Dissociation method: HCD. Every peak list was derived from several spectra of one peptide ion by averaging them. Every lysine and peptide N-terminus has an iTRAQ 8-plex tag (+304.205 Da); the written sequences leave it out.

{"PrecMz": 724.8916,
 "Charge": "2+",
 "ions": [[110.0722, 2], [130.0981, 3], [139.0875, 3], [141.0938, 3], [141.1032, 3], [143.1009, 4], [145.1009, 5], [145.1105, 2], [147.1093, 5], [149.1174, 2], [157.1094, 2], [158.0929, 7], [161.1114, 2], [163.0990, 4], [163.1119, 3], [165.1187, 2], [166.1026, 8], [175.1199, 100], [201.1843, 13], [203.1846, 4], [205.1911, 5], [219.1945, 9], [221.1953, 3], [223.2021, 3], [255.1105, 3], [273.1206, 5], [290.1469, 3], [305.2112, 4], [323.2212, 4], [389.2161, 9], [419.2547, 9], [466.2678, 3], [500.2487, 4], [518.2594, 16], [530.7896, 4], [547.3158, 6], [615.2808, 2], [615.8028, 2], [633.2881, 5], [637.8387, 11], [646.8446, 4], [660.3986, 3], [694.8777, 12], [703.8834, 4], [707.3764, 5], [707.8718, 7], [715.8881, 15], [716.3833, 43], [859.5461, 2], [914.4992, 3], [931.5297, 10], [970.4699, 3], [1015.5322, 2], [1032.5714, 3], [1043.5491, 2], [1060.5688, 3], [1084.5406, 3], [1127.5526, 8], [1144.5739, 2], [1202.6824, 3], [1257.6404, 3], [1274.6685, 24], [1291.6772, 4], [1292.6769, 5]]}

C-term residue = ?
Arginine, written R.

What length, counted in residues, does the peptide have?
Residue count: 9.

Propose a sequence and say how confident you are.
{"NQLRDEVDR": 0.99}

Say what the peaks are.
y1-H2O = 157.1094, y1-NH3 = 158.0929, y1 = 175.1199, y2-NH3 = 273.1206, y2 = 290.1469, whole tag = 305.2112, y3 = 389.2161, b1 = 419.2547, b5²⁺ = 466.2678, y4-H2O = 500.2487, y4 = 518.2594, b6²⁺ = 530.7896, b2 = 547.3158, y5-H2O = 615.2808, y5 = 633.2881, b8²⁺ = 637.8387, b3 = 660.3986, precursor-H2O²⁺ = 715.8881, precursor-NH3²⁺ = 716.3833, b5-NH3 = 914.4992, b5 = 931.5297, a6 = 1032.5714, b6-NH3 = 1043.5491, b6 = 1060.5688, b8-NH3 = 1257.6404, b8 = 1274.6685

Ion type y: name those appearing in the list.
y1, y2, y3, y4 and y5.

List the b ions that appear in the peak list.
b1, b2, b3, b5, b6 and b8.